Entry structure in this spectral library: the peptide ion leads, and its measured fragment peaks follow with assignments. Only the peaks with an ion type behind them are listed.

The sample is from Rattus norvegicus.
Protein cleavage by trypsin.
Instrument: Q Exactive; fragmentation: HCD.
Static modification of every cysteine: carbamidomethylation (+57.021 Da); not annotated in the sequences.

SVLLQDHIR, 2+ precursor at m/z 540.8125
159.113, 100 [a2]
175.119, 63 [y1]
187.108, 66 [b2]
288.203, 14 [y2]
300.192, 28 [b3]
391.218, 14 [y6(2+)]
425.262, 53 [y3]
668.347, 65 [y5]
781.432, 53 [y6]
894.513, 65 [y7]
Confidence: 0.99

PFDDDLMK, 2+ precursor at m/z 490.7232
147.113, 100 [y1]
217.134, 56 [a2]
245.129, 17 [b2]
278.154, 35 [y2]
346.085, 19 [int DDD]
360.154, 13 [b3]
459.172, 11 [int DDDL]
493.153, 16 [int FDDD]
506.263, 11 [y4]
590.201, 20 [b5]
736.309, 22 [y6]
883.388, 40 [y7]
Confidence: 0.99

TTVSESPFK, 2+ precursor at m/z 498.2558
147.113, 97 [y1]
175.108, 63 [a2]
185.093, 47 [b2-H2O]
203.103, 42 [b2]
284.162, 24 [b3-H2O]
294.182, 16 [y2]
391.234, 53 [y3]
478.267, 20 [y4]
607.305, 20 [y5]
694.335, 97 [y6]
793.404, 100 [y7]
Confidence: 0.99

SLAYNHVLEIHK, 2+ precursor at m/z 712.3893
147.112, 25 [y1]
173.129, 100 [a2]
201.124, 96 [b2]
207.113, 17 [int AY-CO]
235.106, 11 [int AY]
237.135, 6 [int HV]
251.150, 16 [int IH]
252.109, 8 [int NH]
266.161, 39 [y2-H2O]
272.160, 66 [b3]
284.171, 70 [y2]
349.152, 6 [int AYN]
351.177, 5 [int NHV]
397.255, 26 [y3]
479.265, 6 [int HVLE]
486.208, 5 [int AYNH]
493.279, 6 [int LEIH]
495.282, 6 [y8(2+)]
508.289, 6 [y4-H2O]
514.242, 7 [int YNHV]
526.298, 17 [y4]
576.812, 5 [y9(2+)]
603.324, 7 [y10-H2O(2+)]
612.328, 18 [y10(2+)]
621.370, 5 [y5-H2O]
639.384, 29 [y5]
658.332, 14 [a6]
686.323, 27 [b6]
738.452, 25 [y6]
768.375, 7 [b7-NH3]
785.391, 30 [b7]
875.509, 30 [y7]
898.482, 14 [b8]
971.538, 5 [y8-H2O]
972.535, 6 [y8-NH3]
989.550, 27 [y8]
1010.489, 8 [b9-NH3]
1027.518, 44 [b9]
1123.582, 7 [b10-NH3]
1140.598, 39 [b10]
1152.619, 20 [y9]
1223.652, 21 [y10]
Confidence: 0.99